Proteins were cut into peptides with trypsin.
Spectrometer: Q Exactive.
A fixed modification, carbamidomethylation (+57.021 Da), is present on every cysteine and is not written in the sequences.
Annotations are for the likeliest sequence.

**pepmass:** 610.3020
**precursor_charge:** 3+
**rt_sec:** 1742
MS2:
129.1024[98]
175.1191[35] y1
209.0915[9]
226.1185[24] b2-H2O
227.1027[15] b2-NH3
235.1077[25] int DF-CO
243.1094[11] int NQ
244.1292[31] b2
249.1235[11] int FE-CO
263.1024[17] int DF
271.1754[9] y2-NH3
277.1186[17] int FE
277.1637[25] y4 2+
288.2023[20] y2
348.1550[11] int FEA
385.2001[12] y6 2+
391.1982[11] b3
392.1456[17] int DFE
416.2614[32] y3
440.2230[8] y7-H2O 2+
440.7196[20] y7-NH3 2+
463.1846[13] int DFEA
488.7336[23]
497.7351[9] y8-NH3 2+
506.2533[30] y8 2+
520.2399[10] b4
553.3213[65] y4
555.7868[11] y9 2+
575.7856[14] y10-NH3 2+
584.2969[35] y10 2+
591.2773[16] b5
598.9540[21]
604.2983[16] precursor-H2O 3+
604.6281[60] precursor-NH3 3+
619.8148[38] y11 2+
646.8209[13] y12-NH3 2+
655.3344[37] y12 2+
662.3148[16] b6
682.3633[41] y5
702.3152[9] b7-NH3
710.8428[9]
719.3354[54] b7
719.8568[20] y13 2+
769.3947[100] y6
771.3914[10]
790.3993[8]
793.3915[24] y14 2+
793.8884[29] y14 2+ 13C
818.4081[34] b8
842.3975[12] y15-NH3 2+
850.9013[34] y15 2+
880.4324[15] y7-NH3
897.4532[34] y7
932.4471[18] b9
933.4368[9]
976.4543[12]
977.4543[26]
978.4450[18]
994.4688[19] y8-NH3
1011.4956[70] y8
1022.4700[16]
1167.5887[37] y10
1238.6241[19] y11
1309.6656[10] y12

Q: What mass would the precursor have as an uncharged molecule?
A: Taking the proton mass 1.00728 off the m/z and then multiplying by 3 gives 1827.884 Da.

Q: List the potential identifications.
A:
1. KDFEAAGVNQSEHQIR - very strong

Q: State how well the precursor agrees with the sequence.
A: The calculated m/z comes out at 610.3027, for an error of -1.2 ppm.

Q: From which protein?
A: DUF1476 domain-containing protein (F7D13_04390, A0ABX6EHA4, Methylocystis rosea), residues 74 to 89; the same sequence is also encoded elsewhere (other genes: 1).

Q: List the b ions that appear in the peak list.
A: b2, b3, b4, b5, b6, b7, b8 and b9.

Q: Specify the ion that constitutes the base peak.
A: m/z 769.3947 = y6; the last 6 residues (SEHQIR), charge 1+.